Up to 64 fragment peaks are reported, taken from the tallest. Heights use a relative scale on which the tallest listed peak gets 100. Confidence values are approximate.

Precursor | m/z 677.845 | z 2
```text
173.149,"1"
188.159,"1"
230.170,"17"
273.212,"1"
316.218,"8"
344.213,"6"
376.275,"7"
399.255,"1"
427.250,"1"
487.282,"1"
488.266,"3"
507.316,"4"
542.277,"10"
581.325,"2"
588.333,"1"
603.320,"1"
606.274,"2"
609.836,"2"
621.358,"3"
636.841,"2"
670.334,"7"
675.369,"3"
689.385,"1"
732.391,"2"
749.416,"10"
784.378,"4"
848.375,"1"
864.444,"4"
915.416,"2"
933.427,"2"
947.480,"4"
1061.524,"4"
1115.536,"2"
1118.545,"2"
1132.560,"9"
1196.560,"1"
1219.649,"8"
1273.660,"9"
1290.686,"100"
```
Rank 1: (+229.16)-NM(+15.99)DQNMK(+229.16)
Estimated probability: 0.99
Next best: -
Monoisotopic mass: 1353.6787 Da | Share of listed intensity explained: 37% | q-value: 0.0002 | Protein: UPF0154 protein SAV1343 (SAV1343, P67290)
Fragment annotation:
mz,ion
230.17,tag ion
316.22,a1
344.21,b1
376.28,y1
427.25,b2-CH4SO
507.32,y2
542.28,b3-CH4SO
606.27,b3
621.36,y3
670.33,b4-CH4SO
732.39,y4-NH3
749.42,y4
784.38,b5-CH4SO
848.38,b5
864.44,y5
915.42,b6-CH4SO
947.48,y6-CH4SO

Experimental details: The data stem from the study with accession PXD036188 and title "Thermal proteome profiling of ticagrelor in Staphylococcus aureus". Origin (species): Staphylococcus aureus. Two-dimensional thermal proteome profiling (temperature and ticagrelor concentration) was used to find proteins whose stability or abundance changes when Staphylococcus aureus lysate or live cells are exposed to the antiplatelet drug ticagrelor. This was part of a study of drug combinations in Gram-positive bacteria, where ticagrelor synergised with cationic antibiotics. The sample: tmt mix: ticagrelor doses and temperatures (2D thermal proteome profiling). The peptides result from digestion with trypsin. The instrument used was Q Exactive.